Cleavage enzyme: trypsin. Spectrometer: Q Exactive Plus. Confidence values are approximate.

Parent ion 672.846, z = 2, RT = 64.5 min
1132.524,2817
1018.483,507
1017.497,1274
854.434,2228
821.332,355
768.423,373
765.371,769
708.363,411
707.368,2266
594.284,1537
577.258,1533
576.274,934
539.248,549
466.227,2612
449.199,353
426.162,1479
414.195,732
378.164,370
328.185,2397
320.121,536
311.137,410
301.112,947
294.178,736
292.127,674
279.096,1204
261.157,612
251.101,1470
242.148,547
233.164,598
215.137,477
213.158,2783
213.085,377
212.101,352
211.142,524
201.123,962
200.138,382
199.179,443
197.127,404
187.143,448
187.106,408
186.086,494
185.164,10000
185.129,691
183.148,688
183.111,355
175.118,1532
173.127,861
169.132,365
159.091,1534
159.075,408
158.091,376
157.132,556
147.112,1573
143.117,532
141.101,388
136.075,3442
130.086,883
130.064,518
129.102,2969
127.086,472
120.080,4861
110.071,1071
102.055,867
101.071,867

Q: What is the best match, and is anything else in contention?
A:
1. LVDYFLQD(+57.02)FK - 0.90

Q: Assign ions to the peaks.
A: imm(Q) = 101.071; imm(F) = 120.080; y1-H2O = 129.102; y1-NH3 = 130.086; imm(Y) = 136.075; y1 = 147.112; a2 = 185.164; b2 = 213.158; internal FL-CO = 233.164; internal LQ = 242.148; internal DY-CO = 251.101; internal FL = 261.157; internal DY = 279.096; internal D(+57.02)F-CO = 292.127; y2 = 294.178; internal QD(+57.02) = 301.112; internal YF = 311.137; internal D(+57.02)F = 320.121; b3 = 328.185; internal VDY = 378.164; internal LQD(+57.02) = 414.195; internal DYF = 426.162; y3-NH3 = 449.199; y3 = 466.227; internal DYFL = 539.248; y4-H2O = 576.274; y4-NH3 = 577.258; y4 = 594.284; y5 = 707.368; y6 = 854.434; y7 = 1017.497; y8 = 1132.524

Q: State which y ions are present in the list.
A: y1, y2, y3, y4, y5, y6, y7 and y8.

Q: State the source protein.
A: Protein heat shock protein Hsp70 (HSP70A, B7FQ84), residues 238 to 247.